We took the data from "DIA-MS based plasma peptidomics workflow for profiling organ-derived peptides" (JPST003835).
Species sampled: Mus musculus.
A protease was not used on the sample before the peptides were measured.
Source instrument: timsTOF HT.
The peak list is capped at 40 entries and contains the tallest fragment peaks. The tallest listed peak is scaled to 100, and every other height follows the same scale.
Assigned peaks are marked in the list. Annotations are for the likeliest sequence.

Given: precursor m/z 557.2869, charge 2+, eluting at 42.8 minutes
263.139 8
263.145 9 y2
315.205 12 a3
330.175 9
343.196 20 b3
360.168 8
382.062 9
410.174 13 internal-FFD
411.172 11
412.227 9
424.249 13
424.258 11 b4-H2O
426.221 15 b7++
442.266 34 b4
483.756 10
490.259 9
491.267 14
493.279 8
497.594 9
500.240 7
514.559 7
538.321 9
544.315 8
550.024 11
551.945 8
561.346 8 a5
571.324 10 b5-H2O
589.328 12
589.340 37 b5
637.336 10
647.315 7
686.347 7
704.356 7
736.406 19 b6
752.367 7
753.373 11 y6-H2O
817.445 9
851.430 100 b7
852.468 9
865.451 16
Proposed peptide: VDKVFFDLM
Confidence: secure, 99%
Chemical formula: C53H80N10O14S; Calculated monoisotopic mass: 1112.5576 Da; Mass error: +1.5 ppm; Bonds covered: 5 of 8; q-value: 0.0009